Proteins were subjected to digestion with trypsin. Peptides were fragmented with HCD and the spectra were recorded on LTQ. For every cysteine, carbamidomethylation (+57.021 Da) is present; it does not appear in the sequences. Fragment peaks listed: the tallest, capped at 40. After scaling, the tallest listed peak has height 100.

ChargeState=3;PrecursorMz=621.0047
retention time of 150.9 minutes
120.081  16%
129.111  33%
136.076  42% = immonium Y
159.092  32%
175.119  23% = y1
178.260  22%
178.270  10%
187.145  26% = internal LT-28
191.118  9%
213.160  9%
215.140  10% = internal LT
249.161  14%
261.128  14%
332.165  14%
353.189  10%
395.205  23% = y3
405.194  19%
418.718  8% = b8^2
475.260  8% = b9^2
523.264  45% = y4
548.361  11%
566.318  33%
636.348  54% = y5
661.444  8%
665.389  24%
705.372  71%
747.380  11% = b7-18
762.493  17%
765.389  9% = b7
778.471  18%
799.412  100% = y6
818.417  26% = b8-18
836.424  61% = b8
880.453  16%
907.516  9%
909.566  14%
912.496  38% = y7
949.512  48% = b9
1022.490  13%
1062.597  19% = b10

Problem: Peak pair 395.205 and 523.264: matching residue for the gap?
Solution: Delta = 128.059; match: glutamine (Q) (residue mass 128.059).

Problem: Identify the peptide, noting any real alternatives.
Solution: INHADLTALLYIQGYR
Probability correct: 99%

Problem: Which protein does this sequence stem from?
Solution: Phosphoserine phosphatase (serB, Q2K6H3), residues 274 to 289.

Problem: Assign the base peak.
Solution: Ion y6 is the peak at m/z 799.412: the last 6 residues (YIQGYR), charge 1+.

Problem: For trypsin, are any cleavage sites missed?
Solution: No site was missed.